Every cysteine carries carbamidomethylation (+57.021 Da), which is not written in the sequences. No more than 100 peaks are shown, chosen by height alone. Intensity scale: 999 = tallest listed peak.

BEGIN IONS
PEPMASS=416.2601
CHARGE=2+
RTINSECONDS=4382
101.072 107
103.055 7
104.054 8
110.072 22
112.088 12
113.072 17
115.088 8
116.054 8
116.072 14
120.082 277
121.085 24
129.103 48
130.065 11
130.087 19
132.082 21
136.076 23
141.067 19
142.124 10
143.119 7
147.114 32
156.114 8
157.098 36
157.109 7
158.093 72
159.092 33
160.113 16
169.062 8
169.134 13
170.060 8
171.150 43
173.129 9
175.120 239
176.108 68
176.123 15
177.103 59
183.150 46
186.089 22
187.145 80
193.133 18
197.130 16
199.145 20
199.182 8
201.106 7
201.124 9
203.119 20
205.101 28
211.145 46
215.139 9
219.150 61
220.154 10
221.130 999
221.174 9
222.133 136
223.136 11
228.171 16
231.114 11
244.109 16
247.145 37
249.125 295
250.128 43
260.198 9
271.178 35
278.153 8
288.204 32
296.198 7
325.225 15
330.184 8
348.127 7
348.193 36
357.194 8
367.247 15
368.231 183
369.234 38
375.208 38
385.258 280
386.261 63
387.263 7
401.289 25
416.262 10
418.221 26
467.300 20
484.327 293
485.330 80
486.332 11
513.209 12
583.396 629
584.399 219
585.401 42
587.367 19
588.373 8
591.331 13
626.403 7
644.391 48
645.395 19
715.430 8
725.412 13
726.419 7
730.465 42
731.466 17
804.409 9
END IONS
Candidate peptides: {"TFVVPLR": "high"}
Formula: C40H66N10O9; Calculated monoisotopic mass: 830.5014 Da; Share of listed intensity explained: 79%; Precursor neutral mass: 830.506 Da; Residues the ladder does not order: none
Annotation:
112.088	imm(R-NH3)
120.082	imm(F)
121.085	imm(F) M+1
157.109	y1-H2O
158.093	y1-NH3
169.134	internal VP-CO
171.150	internal VV-CO
175.120	y1
176.123	y1 M+1
183.150	internal PL-CO
197.130	internal VP
199.145	internal VV
211.145	internal PL
219.150	internal FV-CO
220.154	internal FV-CO M+1
221.130	a2
222.133	a2 M+1
223.136	a2 M+2
231.114	b2-H2O
247.145	internal FV
249.125	b2
250.128	b2 M+1
271.178	y2-NH3
288.204	y2
296.198	internal VVP
330.184	b3-H2O
348.193	b3
367.247	y3-H2O
368.231	y3-NH3
369.234	y3-NH3 M+1
385.258	y3
386.261	y3 M+1
387.263	y3 M+2
416.262	p²⁺
467.300	y4-NH3
484.327	y4
485.330	y4 M+1
486.332	y4 M+2
583.396	y5
584.399	y5 M+1
585.401	y5 M+2
730.465	y6
731.466	y6 M+1

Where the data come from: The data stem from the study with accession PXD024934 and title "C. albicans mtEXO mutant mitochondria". Derived from Candida albicans. Recorded for this sample: material: isolated mitochondria; extract: FASP trypsin digest. The protease used was trypsin. Instrument: LTQ Orbitrap Elite; fragmentation: HCD.